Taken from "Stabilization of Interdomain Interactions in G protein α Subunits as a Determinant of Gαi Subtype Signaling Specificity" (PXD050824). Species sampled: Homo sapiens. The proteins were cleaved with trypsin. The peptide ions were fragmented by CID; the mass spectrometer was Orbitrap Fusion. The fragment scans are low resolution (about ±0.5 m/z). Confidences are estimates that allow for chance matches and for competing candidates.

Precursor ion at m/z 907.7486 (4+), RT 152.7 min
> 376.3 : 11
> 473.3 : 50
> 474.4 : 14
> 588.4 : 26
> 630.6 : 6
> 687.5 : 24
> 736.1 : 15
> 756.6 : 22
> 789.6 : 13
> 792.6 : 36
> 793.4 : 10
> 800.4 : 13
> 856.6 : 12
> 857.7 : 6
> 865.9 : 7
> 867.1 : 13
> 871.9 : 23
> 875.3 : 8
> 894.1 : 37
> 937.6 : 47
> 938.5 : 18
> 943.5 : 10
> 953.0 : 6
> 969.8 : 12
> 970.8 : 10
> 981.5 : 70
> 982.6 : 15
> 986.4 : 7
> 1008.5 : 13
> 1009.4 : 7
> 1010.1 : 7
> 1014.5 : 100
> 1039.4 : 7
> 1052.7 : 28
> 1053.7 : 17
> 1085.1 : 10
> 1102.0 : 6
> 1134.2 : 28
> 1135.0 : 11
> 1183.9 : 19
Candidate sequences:
#1 (+229.16)-EAQK(+229.16)ELEALIQNLDNVVEDSMLVDPK(+229.16), 90%
Mods: a TMT 6/10/11-plex tag on the N-terminus, a TMT 6/10/11-plex tag on K4 and a TMT 6/10/11-plex tag on K26 | Molecular formula: C150[13C]12H270N35[15N]3O52S | Intensity explained: 31% | Bonds covered: 10 of 25 | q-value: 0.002 | Organism: Homo sapiens | Stretches of unproven order: E1-L9, N12-V16, E18-M21
Labelled peaks: 376.3 y1+ | 473.3 y2+ | 474.4 y2+ iso1 | 588.4 y3+ | 687.5 y4+ | 736.1 b9++ | 792.6 b10++ | 800.4 y5+ | 856.6 b11++ | 1134.2 b16++ | 1183.9 b17++